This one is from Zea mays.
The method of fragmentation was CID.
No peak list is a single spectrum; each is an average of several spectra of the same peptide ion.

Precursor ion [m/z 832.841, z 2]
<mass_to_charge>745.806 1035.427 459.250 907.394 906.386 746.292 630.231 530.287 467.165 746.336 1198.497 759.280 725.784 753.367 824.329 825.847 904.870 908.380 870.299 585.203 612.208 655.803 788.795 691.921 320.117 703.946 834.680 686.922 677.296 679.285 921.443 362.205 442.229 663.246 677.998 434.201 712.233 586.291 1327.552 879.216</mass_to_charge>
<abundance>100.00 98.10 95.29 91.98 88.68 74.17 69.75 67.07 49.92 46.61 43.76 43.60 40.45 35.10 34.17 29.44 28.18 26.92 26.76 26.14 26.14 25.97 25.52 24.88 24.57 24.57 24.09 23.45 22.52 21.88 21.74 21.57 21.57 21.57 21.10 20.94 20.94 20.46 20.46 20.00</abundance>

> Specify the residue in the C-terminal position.
K, that is, lysine.

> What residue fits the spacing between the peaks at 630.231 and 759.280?
The residue mass of glutamate (E) is 129.043, which matches the gap of 129.049.

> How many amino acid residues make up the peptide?
A total of 14 residues.

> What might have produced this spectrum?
{"SSYEYEC[+57.0215]ESAPTNK": 0.99}

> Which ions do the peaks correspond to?
362.205  y3
459.250  y4
530.287  y5
746.336  y7
906.386  y8
1035.427  y9
1198.497  y10
1327.552  y11
745.806  y12^2
467.165  b4
630.231  b5
759.280  b6
442.229  y4-NH3
320.117  b3-H2O
612.208  b5-H2O
824.329  precursor-NH3^2
907.394  y8 M+1

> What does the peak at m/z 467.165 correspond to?
Ion b4 is the peak at m/z 467.165: the first 4 residues (SSYE), charge 1+.

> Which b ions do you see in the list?
b4, b5 and b6.

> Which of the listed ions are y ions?
y3, y4, y5, y7, y8, y9, y10, y11 and y12.